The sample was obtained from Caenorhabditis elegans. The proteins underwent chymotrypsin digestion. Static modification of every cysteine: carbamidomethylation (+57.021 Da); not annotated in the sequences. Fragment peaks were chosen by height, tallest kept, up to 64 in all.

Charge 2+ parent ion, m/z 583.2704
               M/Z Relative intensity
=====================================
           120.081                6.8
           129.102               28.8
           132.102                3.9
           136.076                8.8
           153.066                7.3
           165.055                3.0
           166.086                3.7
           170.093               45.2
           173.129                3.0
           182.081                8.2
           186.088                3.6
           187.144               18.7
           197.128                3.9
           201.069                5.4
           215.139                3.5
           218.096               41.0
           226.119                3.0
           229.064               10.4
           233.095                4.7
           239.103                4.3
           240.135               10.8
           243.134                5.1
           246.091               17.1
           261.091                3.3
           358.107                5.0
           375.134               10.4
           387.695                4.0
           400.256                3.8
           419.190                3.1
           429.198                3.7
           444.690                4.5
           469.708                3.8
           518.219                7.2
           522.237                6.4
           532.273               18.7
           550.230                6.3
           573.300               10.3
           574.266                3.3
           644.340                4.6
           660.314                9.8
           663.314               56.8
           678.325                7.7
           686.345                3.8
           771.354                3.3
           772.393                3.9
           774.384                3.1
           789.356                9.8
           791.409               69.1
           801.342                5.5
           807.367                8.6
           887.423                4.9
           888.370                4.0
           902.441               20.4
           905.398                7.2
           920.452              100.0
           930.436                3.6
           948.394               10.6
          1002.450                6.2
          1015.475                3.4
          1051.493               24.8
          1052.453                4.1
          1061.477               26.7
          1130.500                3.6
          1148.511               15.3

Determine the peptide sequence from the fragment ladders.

Neutral precursor mass: 1164.526 Da, from m/z 583.2704 at charge 2+.

The y series goes from the C-terminus, and its starting value is water plus a proton (19.018):
y1 132.102: +113.084 = L/I
y? 532.273: +400.171 = unidentified residues
y? 663.314: +131.041 = M
y? 791.409: +128.095 = K
y? 920.452: +129.043 = E
y? 1051.493: +131.041 = M
MH+ - last y ion: 114.04 = N

b series, N-terminal end first, starting from the mass of a proton (1.007):
b2 246.091: +245.084 = possibly M + N (order not shown)
b3 375.134: +129.043 = E
b? 905.398: +530.264 = unidentified residues
Spacing between the final b ion and MH+ minus water: 242.12 = possibly E + L/I, or K + N (order not shown)

b 905.398 plus y 532.273 differs from the neutral mass plus two protons by 271.13 = possibly D + R (order not shown)
b 905.398 plus y 132.102 differs from the neutral mass plus two protons by 129.04 = E

Combined: NMEKM<gap 271.13>EL. These steps give only the mass of each gap. Mass does not tell L from I, so L stands for either.

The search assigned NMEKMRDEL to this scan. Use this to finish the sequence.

271.13 = RD (calculated 271.128)
Calculated mass 1164.527 Da; observed 1164.526 Da.

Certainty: firm, 99%
Ion assignments: 132.102 is y1; 532.273 is y4; 663.314 is y5; 791.409 is y6; 920.452 is y7; 1051.493 is y8; 246.091 is b2; 375.134 is b3; 905.398 is b7; 243.134 is y2-H2O; 774.384 is y6-NH3; 387.695 is y6-NH3^2; 902.441 is y7-H2O; 229.064 is b2-NH3; 358.107 is b3-NH3; 888.370 is b7-NH3; 444.690 is b7-NH3^2; 218.096 is a2; 574.266 is p-H2O^2; 233.095 is int ME-CO; 261.091 is int ME